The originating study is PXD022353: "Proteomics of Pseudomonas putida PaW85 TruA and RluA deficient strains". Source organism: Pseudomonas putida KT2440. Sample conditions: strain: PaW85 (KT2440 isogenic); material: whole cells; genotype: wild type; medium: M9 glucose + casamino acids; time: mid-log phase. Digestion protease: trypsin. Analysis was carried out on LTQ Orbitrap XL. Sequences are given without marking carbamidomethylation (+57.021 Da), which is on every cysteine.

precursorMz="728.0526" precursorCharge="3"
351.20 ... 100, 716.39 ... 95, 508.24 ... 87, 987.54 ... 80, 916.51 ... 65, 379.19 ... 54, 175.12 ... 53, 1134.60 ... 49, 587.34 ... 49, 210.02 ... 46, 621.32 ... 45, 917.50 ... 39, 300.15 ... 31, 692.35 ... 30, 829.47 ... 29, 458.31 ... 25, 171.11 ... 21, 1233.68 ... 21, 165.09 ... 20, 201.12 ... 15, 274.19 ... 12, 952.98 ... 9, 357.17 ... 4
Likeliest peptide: [-17.0265]-QPGLELAGAEVFASLEEALVR
Confidence: 0.99
Competing matches: nothing close
Modifications: cyclisation to pyroglutamate on the N-terminus
Elemental formula: C98H156N24O32
Error: +1.9 ppm
Source protein: Dihydrofolate reductase (folA, Q88CP8)
Protein positions: 70-90
Observed mass: 2181.136 Da
Ion assignments: 171.11: GL internal, 175.12: y1, 201.12: SL internal, 274.19: y2, 300.15: GLE internal, 351.20: a4, 357.17: GAEV internal, 379.19: b4, 458.31: y4, 508.24: b5, 587.34: y5, 621.32: b6, 692.35: b7, 716.39: y6, 829.47: y7, 916.51: y8, 987.54: y9, 1134.60: y10, 1233.68: y11